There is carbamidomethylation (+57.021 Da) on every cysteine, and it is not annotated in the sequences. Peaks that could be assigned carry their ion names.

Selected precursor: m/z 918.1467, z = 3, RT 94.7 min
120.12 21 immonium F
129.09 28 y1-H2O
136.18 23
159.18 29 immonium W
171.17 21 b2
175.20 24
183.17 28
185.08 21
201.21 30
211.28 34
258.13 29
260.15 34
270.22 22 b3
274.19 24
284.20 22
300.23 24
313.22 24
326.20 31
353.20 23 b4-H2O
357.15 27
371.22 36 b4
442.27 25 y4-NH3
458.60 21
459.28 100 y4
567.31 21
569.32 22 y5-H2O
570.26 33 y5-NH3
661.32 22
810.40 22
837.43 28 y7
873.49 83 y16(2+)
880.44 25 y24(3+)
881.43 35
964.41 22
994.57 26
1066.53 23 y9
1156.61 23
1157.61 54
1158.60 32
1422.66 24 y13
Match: LGVTTSWFDPLIGADITQHIQPNTK
P(correct): 0.90
Alternatives: none close
Molecular formula: C125H194N32O38
Calculated monoisotopic mass: 2751.4232 Da
Mass error: -1.8 ppm
Precursor neutral mass: 2751.418 Da
Order not fixed by the main ion series: T5-D9, P10-I12, G13-I16, T17-Q18, H19-Q21, P22-K25

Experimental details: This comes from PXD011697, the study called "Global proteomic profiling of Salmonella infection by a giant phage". Experimental condition: organism: Salmonella enterica serovar Typhimurium; material: cells; medium: M9CA medium with glucose. The digest was prepared with trypsin. Acquisition was done on Orbitrap Fusion Lumos. The fragment scans are low resolution (about ±0.5 m/z).